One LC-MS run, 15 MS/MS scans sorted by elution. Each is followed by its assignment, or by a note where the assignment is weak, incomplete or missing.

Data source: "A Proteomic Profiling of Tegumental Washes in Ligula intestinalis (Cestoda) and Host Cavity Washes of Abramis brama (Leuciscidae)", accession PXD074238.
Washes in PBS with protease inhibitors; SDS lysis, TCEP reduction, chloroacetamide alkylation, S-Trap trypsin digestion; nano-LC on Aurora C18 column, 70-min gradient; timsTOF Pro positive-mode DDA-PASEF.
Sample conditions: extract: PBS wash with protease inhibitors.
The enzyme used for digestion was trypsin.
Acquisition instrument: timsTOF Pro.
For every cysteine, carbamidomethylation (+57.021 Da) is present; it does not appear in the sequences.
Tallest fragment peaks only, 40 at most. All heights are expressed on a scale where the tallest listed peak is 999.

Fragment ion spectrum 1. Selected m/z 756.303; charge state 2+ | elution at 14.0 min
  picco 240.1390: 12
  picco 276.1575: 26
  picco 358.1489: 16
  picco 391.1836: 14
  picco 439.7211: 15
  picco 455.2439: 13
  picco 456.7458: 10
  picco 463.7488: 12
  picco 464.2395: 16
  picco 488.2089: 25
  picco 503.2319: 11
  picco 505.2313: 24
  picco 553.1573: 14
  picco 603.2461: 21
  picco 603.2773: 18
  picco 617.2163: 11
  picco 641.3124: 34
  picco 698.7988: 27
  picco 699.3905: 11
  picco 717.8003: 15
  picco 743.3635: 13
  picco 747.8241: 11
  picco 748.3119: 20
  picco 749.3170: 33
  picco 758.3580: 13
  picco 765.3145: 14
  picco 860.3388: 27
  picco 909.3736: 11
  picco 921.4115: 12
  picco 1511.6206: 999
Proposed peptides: {"DRTDDEQFNDEK": "highly likely, 90%"}
PTMs: none
Measured neutral mass: 1510.591 Da
Labelled peaks: {"276.1575": "y2", "391.1836": "y3", "488.2089": "b4", "505.2313": "y4", "603.2461": "b5", "698.7988": "y11++", "860.3388": "b7", "1511.6206": "parent"}

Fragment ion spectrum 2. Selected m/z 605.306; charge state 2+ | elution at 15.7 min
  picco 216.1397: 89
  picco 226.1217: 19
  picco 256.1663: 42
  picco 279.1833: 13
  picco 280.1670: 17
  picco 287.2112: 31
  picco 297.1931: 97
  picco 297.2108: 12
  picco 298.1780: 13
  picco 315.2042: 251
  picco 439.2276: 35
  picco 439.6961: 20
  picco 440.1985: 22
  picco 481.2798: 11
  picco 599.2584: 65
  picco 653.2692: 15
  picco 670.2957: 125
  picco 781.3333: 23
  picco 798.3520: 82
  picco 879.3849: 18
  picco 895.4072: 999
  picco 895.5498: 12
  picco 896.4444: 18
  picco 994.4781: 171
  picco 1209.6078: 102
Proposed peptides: {"SKVPQACYTR": "almost certain, 99%"}
PTMs: only the fixed ones
Measured neutral mass: 1208.597 Da
Labelled peaks: {"287.2112": "a3", "297.1931": "b3-H2O", "298.1780": "b3-NH3", "315.2042": "b3", "439.2276": "y3", "439.6961": "y7-NH3++", "440.1985": "y7-NH3++ M+1", "599.2584": "y4", "653.2692": "y5-NH3", "670.2957": "y5", "781.3333": "y6-NH3", "798.3520": "y6", "895.4072": "y7", "994.4781": "y8", "1209.6078": "parent"}

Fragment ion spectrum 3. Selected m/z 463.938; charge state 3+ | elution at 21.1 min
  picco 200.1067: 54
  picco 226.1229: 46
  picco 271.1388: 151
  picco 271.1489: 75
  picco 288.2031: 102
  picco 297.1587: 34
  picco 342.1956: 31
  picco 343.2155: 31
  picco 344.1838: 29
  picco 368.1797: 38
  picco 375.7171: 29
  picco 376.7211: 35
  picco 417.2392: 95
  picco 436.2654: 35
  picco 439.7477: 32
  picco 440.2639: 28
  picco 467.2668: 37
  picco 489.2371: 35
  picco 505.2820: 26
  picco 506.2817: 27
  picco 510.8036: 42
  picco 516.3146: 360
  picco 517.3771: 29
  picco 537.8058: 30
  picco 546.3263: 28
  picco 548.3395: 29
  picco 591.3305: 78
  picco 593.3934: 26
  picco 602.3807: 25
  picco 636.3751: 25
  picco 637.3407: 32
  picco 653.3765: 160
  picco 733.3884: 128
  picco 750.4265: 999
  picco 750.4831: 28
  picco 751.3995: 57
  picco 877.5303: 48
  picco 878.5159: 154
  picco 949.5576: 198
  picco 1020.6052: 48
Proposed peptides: {"VAGAAAAKPHVEIR": "almost certain, 99%"}
PTMs: none
Measured neutral mass: 1388.792 Da
Labelled peaks: {"271.1388": "int AGAA", "288.2031": "y2", "375.7171": "y6++", "417.2392": "y3", "510.8036": "y9++", "516.3146": "y4", "537.8058": "y10-NH3++", "546.3263": "y10++", "653.3765": "y5", "733.3884": "y6-NH3", "750.4265": "y6", "878.5159": "y7", "949.5576": "y8", "1020.6052": "y9"}

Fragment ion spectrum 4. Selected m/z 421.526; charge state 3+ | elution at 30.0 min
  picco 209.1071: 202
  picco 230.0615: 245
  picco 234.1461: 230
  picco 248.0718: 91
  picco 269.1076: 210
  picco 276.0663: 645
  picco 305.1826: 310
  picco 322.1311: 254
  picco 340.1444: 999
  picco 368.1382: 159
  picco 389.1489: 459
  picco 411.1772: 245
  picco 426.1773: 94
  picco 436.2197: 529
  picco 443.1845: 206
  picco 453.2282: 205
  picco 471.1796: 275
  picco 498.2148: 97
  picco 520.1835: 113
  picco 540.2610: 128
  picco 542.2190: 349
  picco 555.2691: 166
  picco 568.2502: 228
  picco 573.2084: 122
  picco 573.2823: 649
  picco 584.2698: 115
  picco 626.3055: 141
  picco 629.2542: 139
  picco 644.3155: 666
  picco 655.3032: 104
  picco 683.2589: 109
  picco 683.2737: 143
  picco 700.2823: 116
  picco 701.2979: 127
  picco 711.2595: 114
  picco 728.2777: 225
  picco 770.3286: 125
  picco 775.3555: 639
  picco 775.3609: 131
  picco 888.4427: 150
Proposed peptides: {"VCDLMAHMASK": "almost certain, 99%"}
PTMs: only the fixed ones
Measured neutral mass: 1261.556 Da
Labelled peaks: {"234.1461": "y2", "305.1826": "y3", "340.1444": "int MAH", "389.1489": "int CDL", "436.2197": "y4", "453.2282": "int LMAH", "555.2691": "y5-H2O", "573.2823": "y5", "626.3055": "y6-H2O", "644.3155": "y6", "775.3609": "y7", "888.4427": "y8"}

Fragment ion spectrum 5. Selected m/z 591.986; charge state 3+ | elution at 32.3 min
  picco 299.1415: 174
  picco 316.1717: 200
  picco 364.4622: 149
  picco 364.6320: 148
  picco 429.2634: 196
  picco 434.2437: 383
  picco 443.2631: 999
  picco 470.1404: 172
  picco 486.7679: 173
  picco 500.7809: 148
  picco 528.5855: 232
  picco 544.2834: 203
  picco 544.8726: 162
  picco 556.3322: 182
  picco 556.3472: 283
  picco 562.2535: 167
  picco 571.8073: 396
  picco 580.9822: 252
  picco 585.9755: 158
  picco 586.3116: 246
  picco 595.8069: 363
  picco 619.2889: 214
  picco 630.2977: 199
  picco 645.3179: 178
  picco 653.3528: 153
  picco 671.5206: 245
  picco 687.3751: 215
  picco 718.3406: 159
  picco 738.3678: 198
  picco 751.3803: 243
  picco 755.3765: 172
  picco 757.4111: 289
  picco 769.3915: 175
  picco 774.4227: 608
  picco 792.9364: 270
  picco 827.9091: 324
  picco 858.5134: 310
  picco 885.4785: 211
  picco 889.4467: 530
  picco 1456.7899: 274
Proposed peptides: {"KLEKGESIDSMIPAQK": "highly likely, 90%"}
PTMs: none
Measured neutral mass: 1772.936 Da
Labelled peaks: {"434.2437": "b8-H2O++", "443.2631": "y4", "544.2834": "b10++", "556.3472": "b5", "585.9755": "parent-H2O+++", "586.3116": "parent-NH3+++", "774.4227": "y7", "889.4467": "y8"}

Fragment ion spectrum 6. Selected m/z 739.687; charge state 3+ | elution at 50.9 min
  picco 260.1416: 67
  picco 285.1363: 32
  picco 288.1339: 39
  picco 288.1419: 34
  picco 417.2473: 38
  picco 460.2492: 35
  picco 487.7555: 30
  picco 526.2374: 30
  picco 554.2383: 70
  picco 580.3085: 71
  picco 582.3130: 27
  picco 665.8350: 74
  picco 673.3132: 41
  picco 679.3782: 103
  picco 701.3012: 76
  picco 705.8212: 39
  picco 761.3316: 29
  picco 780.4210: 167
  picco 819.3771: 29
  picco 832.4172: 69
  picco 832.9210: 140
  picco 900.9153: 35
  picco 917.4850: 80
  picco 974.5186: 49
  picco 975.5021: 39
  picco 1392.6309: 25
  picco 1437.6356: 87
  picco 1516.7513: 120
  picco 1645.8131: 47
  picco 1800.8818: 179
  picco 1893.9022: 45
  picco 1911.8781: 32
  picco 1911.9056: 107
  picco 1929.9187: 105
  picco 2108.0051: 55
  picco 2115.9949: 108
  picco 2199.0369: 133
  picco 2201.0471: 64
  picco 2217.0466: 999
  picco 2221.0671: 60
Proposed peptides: {"TWEHFWLNEGHTVYIER": "more likely than not, 75%", "TWEHFWLNEGHTVYLER": "less likely, 20%"}
I/L variants: identical fragment masses.
Measured neutral mass: 2216.039 Da
Labelled peaks (top candidate): {"260.1416": "a2", "285.1363": "int HF", "288.1339": "b2", "417.2473": "y3", "487.7555": "y8++", "526.2374": "a4", "554.2383": "b4", "580.3085": "y4", "665.8350": "y11++", "673.3132": "a5", "679.3782": "y5", "701.3012": "b5", "761.3316": "b12-NH3++", "780.4210": "y6", "819.3771": "b13++", "832.4172": "y13++", "900.9153": "b14++", "917.4850": "y7", "974.5186": "y8", "1437.6356": "b11", "1516.7513": "y12", "1645.8131": "y13-H2O", "1800.8818": "y14", "1911.9056": "y15-H2O", "1929.9187": "y15", "2115.9949": "y16", "2217.0466": "parent"}

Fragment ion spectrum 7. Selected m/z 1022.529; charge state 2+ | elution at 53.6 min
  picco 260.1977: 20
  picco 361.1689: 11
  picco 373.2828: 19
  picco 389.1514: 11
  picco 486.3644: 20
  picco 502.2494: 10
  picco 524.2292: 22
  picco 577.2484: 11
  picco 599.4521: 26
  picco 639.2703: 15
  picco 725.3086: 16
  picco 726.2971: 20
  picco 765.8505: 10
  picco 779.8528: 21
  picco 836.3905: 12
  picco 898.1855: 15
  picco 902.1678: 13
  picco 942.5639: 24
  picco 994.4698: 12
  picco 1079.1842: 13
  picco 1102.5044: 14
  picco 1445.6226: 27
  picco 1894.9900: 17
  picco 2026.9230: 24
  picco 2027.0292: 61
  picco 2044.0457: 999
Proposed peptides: {"HPNFNMFTINNDILLIK": "highly likely, 90%"}
PTMs: none
Measured neutral mass: 2043.043 Da
Labelled peaks: {"260.1977": "y2", "373.2828": "y3", "486.3644": "y4", "599.4521": "y5", "779.8528": "b13++", "836.3905": "b14++", "942.5639": "y8", "1102.5044": "b9", "1445.6226": "b12"}

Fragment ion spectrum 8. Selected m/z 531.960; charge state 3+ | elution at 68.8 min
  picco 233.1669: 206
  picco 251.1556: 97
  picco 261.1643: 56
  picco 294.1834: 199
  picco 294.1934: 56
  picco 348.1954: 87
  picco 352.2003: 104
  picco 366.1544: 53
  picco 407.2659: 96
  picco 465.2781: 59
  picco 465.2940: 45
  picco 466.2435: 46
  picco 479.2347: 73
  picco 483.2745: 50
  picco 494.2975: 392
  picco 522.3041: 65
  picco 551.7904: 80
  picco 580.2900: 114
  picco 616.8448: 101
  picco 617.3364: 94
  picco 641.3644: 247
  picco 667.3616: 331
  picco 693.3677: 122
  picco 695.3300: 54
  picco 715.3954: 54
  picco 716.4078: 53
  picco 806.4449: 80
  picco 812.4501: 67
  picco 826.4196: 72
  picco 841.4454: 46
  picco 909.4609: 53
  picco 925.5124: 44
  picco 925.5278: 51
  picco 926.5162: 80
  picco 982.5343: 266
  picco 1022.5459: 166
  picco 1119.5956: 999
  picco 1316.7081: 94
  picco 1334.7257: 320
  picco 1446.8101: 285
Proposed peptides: {"FLTLHGGNLFSLFK": "almost certain, 99%"}
PTMs: none
Measured neutral mass: 1592.858 Da
Labelled peaks: {"233.1669": "a2", "261.1643": "b2", "294.1834": "y2", "352.2003": "int TLH", "366.1544": "int HGGN", "407.2659": "y3", "494.2975": "y4", "551.7904": "y10-NH3++", "616.8448": "y11++", "641.3644": "y5", "667.3616": "y12++", "715.3954": "b13-H2O++", "925.5124": "y8", "982.5343": "y9", "1119.5956": "y10", "1316.7081": "y12-NH3", "1446.8101": "y13"}

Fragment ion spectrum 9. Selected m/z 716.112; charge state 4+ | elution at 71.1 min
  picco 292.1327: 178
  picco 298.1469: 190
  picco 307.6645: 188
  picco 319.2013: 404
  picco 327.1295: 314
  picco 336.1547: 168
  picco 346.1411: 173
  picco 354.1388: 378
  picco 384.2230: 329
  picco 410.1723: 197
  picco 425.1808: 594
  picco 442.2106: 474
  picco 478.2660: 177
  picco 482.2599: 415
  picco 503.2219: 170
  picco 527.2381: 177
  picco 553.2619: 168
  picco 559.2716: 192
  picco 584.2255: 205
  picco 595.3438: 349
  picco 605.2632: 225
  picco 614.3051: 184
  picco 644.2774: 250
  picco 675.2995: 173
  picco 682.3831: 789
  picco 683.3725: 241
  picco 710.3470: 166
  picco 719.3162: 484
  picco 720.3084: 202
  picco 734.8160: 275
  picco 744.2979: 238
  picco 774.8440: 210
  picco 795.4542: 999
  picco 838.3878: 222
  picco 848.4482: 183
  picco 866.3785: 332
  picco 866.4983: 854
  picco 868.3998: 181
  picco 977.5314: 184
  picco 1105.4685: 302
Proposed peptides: {"QQNAYGGFSSTQDTVVALQALSLYATK": "highly likely, 90%"}
PTMs: none
Measured neutral mass: 2860.419 Da
Labelled peaks: {"319.2013": "y3", "336.1547": "int YAT", "354.1388": "b3-NH3", "384.2230": "int ALQA", "425.1808": "b4-NH3", "442.2106": "b4", "482.2599": "y4", "595.3438": "y5", "605.2632": "b5", "644.2774": "b6-H2O", "682.3831": "y6", "719.3162": "b7", "795.4542": "y7", "838.3878": "a8", "866.3785": "b8", "866.4983": "y8", "977.5314": "y9-NH3"}

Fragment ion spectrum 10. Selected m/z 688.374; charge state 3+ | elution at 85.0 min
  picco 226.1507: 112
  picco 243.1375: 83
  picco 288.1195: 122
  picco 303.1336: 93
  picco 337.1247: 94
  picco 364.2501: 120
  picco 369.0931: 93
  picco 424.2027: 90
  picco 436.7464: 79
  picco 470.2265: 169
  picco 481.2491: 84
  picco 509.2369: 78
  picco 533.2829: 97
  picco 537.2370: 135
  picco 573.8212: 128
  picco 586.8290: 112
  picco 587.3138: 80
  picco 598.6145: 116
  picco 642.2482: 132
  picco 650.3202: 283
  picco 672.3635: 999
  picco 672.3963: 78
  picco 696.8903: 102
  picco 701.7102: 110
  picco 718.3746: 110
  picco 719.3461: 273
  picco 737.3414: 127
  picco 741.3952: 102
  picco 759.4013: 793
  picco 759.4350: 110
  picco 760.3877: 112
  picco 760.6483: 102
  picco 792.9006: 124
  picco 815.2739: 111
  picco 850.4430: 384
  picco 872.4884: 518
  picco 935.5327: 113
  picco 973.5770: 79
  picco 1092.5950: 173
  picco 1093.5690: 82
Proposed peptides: {"DGHNLISLLEVLSGETLPR": "highly likely, 90%"}
PTMs: none
Measured neutral mass: 2062.100 Da
Labelled peaks: {"288.1195": "int GET", "436.7464": "y8++", "537.2370": "b5", "587.3138": "b11-H2O++", "650.3202": "b6", "672.3635": "y6", "719.3461": "b7-H2O", "741.3952": "y7-H2O", "759.4013": "y7", "850.4430": "b8", "872.4884": "y8"}

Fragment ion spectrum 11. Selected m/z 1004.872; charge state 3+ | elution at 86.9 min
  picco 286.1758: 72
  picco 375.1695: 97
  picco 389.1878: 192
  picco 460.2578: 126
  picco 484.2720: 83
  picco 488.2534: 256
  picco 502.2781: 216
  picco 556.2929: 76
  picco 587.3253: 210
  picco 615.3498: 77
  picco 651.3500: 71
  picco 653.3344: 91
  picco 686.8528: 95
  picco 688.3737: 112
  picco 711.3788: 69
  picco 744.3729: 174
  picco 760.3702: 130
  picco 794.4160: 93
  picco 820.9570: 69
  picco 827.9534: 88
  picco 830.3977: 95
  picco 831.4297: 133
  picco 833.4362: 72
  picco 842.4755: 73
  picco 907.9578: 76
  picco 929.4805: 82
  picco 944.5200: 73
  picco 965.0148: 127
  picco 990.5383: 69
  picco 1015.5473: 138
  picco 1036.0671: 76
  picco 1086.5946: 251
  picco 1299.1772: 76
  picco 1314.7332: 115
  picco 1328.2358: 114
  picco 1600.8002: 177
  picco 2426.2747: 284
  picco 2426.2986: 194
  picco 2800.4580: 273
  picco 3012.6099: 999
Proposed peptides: {"TIMGAVGEAVSKIDDLVGGLAALSELHAFK": "highly likely, 90%"}
PTMs: none
Measured neutral mass: 3011.594 Da
Labelled peaks: {"502.2781": "y4", "615.3498": "y5", "686.8528": "b14++", "744.3729": "b15++", "820.9570": "y16++", "830.3977": "b9", "831.4297": "y7", "929.4805": "b10", "944.5200": "y8", "990.5383": "b21-H2O++", "1015.5473": "y9", "1086.5946": "y10", "1600.8002": "b16", "3012.6099": "parent"}

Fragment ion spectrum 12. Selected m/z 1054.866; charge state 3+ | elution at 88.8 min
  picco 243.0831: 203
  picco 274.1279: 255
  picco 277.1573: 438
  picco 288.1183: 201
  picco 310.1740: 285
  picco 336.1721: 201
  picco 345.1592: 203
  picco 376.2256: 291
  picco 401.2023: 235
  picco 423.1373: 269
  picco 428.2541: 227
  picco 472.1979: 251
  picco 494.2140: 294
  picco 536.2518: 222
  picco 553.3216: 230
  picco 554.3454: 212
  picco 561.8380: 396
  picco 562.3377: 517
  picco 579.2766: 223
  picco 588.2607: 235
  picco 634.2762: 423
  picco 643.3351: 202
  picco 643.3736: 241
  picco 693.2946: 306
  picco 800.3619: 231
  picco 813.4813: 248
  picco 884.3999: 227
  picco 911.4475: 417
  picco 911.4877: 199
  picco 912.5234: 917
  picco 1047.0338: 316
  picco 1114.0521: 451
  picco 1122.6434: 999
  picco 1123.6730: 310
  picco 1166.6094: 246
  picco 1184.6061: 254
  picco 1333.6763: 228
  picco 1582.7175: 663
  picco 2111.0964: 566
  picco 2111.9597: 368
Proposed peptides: {"YIVCFDPLDGSSNIDCLAPIGTIFAIYK": "highly likely, 90%"}
PTMs: only the fixed ones
Measured neutral mass: 3161.576 Da
Labelled peaks: {"277.1573": "b2", "310.1740": "y2", "345.1592": "int CLA", "376.2256": "b3", "423.1373": "int CFD", "428.2541": "y7++", "536.2518": "b4", "553.3216": "y10-NH3++", "561.8380": "y10++", "562.3377": "y10++ M+1", "912.5234": "y8", "1122.6434": "y10"}

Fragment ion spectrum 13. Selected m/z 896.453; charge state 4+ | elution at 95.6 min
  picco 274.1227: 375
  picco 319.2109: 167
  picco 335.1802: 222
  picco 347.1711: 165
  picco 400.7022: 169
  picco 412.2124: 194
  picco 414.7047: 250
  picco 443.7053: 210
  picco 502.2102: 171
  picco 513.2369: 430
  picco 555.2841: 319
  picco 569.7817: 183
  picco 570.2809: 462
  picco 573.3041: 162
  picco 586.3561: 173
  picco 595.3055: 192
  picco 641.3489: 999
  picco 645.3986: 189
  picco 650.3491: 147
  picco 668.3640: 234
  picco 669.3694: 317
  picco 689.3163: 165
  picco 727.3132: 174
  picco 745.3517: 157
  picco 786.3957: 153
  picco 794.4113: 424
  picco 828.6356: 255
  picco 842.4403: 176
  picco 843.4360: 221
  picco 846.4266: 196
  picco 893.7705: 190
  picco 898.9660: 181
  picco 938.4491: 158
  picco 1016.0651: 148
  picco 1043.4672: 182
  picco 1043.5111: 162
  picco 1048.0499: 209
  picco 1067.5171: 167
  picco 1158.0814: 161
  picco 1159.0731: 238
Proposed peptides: {"SPQELLCGASLISDEWILTAAHCILYPPWNK": "about even, 60%"}
Measured neutral mass: 3581.783 Da
Labelled peaks: {"555.2841": "b5", "641.3489": "y5", "650.3491": "b6-H2O", "668.3640": "b6", "842.4403": "y14++", "898.9660": "y15++", "938.4491": "b9-H2O", "1043.4672": "b10"}

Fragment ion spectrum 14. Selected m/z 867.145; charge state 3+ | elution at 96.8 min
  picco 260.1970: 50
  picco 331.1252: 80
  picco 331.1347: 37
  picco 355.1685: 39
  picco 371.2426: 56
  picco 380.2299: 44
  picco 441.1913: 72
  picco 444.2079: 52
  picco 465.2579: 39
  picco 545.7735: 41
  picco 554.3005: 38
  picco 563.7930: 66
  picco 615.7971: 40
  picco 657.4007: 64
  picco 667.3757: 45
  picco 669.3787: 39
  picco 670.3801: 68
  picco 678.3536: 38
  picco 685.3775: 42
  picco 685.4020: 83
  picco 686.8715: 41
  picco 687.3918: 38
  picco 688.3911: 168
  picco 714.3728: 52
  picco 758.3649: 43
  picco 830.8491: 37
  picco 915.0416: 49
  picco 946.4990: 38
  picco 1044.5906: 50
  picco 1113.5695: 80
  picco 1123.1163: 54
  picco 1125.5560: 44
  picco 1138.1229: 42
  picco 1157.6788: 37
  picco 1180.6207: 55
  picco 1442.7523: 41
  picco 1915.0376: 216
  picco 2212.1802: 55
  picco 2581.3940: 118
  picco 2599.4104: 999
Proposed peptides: {"KINSELPVDEVFAIVEKAIDELK": "about even, 60%"}
Measured neutral mass: 2598.413 Da
Labelled peaks: {"260.1970": "y2", "331.1252": "int NSE", "444.2079": "int INSE", "554.3005": "b5-H2O", "667.3757": "b6-H2O", "670.3801": "y6-H2O", "685.3775": "b6", "688.3911": "y6", "1044.5906": "y9", "1157.6788": "y10", "1442.7523": "b13", "1915.0376": "y17", "2599.4104": "parent"}

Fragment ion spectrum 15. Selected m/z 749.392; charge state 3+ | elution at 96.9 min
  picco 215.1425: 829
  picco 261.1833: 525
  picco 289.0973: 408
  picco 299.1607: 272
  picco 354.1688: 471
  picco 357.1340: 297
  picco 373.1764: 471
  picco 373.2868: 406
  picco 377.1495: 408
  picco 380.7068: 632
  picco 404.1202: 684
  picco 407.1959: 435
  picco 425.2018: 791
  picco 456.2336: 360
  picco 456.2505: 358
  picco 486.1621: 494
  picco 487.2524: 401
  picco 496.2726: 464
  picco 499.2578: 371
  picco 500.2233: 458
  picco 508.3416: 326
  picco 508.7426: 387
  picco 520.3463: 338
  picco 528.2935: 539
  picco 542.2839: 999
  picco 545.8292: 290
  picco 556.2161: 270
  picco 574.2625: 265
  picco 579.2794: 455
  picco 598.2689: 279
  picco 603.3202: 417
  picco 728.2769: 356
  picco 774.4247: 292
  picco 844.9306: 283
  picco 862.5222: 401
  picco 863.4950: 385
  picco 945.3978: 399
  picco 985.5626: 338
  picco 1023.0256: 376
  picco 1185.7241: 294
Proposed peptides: {"ELEAVCQDVLNLLDNFLIK": "about even, 60%"}
Measured neutral mass: 2245.154 Da
Labelled peaks: {"215.1425": "a2", "354.1688": "b3-H2O", "373.2868": "y3", "404.1202": "int CQD", "425.2018": "b4-H2O", "520.3463": "y4", "542.2839": "b5", "945.3978": "b8"}